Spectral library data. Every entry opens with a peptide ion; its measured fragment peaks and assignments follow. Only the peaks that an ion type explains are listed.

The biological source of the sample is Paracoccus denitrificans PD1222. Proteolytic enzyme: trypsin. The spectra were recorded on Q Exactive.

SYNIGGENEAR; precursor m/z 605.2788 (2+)
84.045;0.054 = immonium E-H2O
86.097;0.225 = immonium L/I
87.056;0.434 = immonium N
136.076;0.106 = immonium Y
175.120;0.112 = y1
200.140;0.264 = int(NI-CO)
223.108;0.797 = a2
228.135;0.080 = int(NI)
246.157;0.126 = y2
251.103;0.321 = b2
278.114;0.055 = int(YN)
365.146;0.253 = b3
489.243;0.074 = y4
675.306;0.188 = y6
732.328;1.000 = y7
845.413;0.199 = y8
942.428;0.054 = y9-NH3
959.455;0.205 = y9
Assignment confidence: 99%

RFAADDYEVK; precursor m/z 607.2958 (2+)
84.045;0.103 = immonium E-H2O
84.082;0.362 = immonium K-NH3
102.056;0.356 = immonium E
112.087;0.036 = immonium R-NH3
129.103;0.588 = y1-H2O
130.087;0.417 = y1-NH3
136.076;0.487 = immonium Y
147.113;0.848 = y1
228.171;0.063 = y2-H2O
246.181;0.714 = y2
293.114;0.038 = int(YE)
357.213;0.103 = y3-H2O
538.288;0.130 = y4
561.279;0.222 = b5
659.282;0.035 = b6-NH3
676.305;0.750 = b6
839.371;0.299 = b7
968.412;1.000 = b8
1039.492;0.117 = a9
1067.484;0.195 = b9
Assignment confidence: 99%

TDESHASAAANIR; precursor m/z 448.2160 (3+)
110.072;1.000 = immonium H
175.120;0.501 = y1
189.087;0.360 = a2
217.082;0.298 = b2
402.247;0.227 = y3
455.749;0.262 = y9++
473.284;0.441 = y4
544.319;0.444 = y5
615.360;0.311 = y6
621.301;0.343 = y12++
702.390;0.888 = y7
773.426;0.690 = y8
Assignment confidence: 99%

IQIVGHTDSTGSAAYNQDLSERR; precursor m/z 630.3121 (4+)
175.120;0.326 = y1
195.088;0.318 = int(GH)
214.155;0.170 = a2
225.124;0.418 = b2-NH3
242.150;1.000 = b2
330.694;0.371 = y5++
626.311;0.215 = y10++
661.828;0.142 = y11++
669.978;0.200 = y18+++
688.983;0.185 = y19+++
705.345;0.147 = y12++
733.856;0.316 = y13++
759.704;0.393 = y21+++
784.376;0.141 = y14++
827.894;0.437 = y15++
885.409;0.402 = y16++
935.932;0.695 = y17++
1032.969;0.286 = y19++
Assignment confidence: 99%

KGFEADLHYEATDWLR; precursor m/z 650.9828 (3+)
136.076;0.325 = immonium Y
175.119;0.492 = y1
449.725;0.353 = b8++
474.285;0.560 = y3
595.781;0.381 = b10++
648.299;0.298 = b6
690.358;0.216 = y5
761.390;1.000 = b7
890.441;0.742 = y7
911.928;0.372 = y15++
1053.499;0.994 = y8
1190.565;0.192 = b10
Assignment confidence: 99%

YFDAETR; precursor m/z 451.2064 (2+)
112.087;0.014 = immonium R-NH3
120.081;0.293 = immonium F
136.076;1.000 = immonium Y
158.092;0.028 = y1-NH3
175.119;0.079 = y1
187.071;0.010 = int(DA)
259.140;0.035 = y2-NH3
263.103;0.015 = int(FD)
276.167;0.156 = y2
283.144;0.343 = a2
311.139;0.023 = b2
405.209;0.025 = y3
426.166;0.012 = b3
476.247;0.172 = y4
573.266;0.010 = y5-H2O
574.249;0.015 = y5-NH3
591.274;0.398 = y5
738.342;0.149 = y6
Assignment confidence: 99%